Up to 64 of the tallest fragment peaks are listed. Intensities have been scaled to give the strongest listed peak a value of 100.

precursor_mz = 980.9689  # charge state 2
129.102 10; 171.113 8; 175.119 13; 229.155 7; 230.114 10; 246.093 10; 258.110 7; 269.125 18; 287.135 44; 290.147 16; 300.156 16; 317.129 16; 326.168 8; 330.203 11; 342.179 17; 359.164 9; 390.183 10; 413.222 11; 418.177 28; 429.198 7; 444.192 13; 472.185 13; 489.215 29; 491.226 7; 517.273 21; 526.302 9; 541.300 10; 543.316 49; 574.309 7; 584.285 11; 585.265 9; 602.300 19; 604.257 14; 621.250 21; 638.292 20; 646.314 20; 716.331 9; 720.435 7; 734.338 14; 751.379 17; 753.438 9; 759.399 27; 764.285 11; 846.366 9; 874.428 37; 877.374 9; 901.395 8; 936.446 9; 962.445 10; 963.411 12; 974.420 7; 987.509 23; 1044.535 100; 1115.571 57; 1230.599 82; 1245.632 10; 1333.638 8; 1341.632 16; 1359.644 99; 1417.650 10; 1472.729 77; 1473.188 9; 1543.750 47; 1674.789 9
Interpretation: ATNMALEDAGLDLEQVDR (99%)
Formula: C80H133N23O32S
Theoretical neutral mass: 1959.9208 Da
Mass error: +1.3 ppm
Backbone bonds with an ion: 14 of 17
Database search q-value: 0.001
From protein: 3-oxoacyl-[acyl-carrier-protein] synthase 2 (SAMN02745219_01232, A0A1M6EKQ5)
Observed mass: 1959.923 Da
Cleavage: one end was not made by the enzyme
Annotation:
m/z 175.12: y1
m/z 290.15: y2
m/z 517.27: y4
m/z 646.31: y5
m/z 759.40: y6
m/z 874.43: y7
m/z 987.51: y8
m/z 1044.54: y9
m/z 1115.57: y10
m/z 1230.60: y11
m/z 1359.64: y12
m/z 1472.73: y13
m/z 1543.75: y14
m/z 1674.79: y15
m/z 287.14: b3
m/z 418.18: b4
m/z 489.22: b5
m/z 602.30: b6
m/z 846.37: b8
m/z 974.42: b10
m/z 1341.63: y12-H2O
m/z 936.45: y17-H2O 2+
m/z 269.13: b3-H2O
m/z 472.19: b5-NH3
m/z 584.29: b6-H2O
m/z 585.27: b6-NH3
m/z 390.18: a4
m/z 171.11: GL internal
m/z 230.11: EQ-CO internal
m/z 246.09: NM internal
m/z 258.11: EQ internal
m/z 317.13: NMA internal
m/z 429.20: ALED internal

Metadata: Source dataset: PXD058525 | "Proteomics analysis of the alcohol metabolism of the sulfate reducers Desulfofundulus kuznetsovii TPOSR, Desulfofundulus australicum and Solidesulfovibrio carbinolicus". Label-free proteomics of sulfate-reducing bacteria grown on different alcohols as electron donors, with lactate as a non-alcohol control, to identify the alcohol dehydrogenases and aldehyde oxidoreductases used. Desulfofundulus kuznetsovii TPOSR was grown on methanol, ethanol, propanediols, butanol, pentanol and heptanol, with and without cobalt and vitamin B12. Desulfofundulus australicum and Solidesulfovibrio carbinolicus were grown on methanol, ethanol and lactate, in biological triplicates. Experimental condition: organism: Desulfofundulus kuznetsovii; strain: TPOSR; material: cells; genotype: wild type; treatment: electron donor: lactate (control); dose: 20 mM; time: mid-exponential phase; setting: 55 °C. The digestion used trypsin. Mass spectrometer Orbitrap Exploris 480, fragmentation HCD.